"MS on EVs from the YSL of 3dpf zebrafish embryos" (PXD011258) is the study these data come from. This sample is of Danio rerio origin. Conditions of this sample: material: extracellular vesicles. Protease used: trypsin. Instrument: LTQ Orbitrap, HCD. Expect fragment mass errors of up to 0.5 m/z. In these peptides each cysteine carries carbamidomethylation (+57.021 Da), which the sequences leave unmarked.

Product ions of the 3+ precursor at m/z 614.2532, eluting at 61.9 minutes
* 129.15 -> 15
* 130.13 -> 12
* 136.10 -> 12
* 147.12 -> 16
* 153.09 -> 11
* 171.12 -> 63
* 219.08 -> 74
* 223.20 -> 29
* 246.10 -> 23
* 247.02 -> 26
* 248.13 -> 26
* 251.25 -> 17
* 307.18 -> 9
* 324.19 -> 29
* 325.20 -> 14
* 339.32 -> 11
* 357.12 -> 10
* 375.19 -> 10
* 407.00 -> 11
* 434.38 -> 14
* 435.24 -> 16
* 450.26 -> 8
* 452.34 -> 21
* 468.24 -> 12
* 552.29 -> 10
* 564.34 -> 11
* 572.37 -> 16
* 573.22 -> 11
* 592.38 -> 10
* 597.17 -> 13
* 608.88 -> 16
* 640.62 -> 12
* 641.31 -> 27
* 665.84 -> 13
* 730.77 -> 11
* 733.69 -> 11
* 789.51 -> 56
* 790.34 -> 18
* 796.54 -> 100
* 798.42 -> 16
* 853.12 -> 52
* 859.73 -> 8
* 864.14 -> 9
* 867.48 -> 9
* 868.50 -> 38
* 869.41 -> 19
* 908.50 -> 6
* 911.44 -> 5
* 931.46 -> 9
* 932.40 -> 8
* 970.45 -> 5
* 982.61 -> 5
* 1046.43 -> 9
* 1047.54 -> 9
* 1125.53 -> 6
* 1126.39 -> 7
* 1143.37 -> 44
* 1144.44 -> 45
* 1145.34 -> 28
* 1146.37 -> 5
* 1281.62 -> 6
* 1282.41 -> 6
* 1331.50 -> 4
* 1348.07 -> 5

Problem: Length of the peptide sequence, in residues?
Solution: Its length is 15 residues.

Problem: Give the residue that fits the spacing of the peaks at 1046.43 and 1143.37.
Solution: Delta = 96.94; match: proline (P) (residue mass 97.05).

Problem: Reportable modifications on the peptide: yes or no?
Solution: None.

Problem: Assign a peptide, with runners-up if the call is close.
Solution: DMQWHPDGCYTMATK [secure]

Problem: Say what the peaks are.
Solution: 129.15 y1-18 | 136.10 imm(Y) | 147.12 y1 | 219.08 a2 | 247.02 b2 | 248.13 y2 | 357.12 b3-18 | 375.19 b3 | 450.26 y4 | 564.34 b9(2+) | 572.37 y10(2+) | 640.62 y11(2+) | 733.69 y12(2+) | 931.46 y8 | 1046.43 y9 | 1125.53 y10-18 | 1126.39 y10-17 | 1143.37 y10

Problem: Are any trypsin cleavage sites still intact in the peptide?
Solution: Missed cleavages: none.

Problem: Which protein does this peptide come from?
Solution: Crystallin, beta B1,-like 2 (crybb1l2, A7E2K5), residues 207 to 221.

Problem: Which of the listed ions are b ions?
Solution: b2, b3 and b9.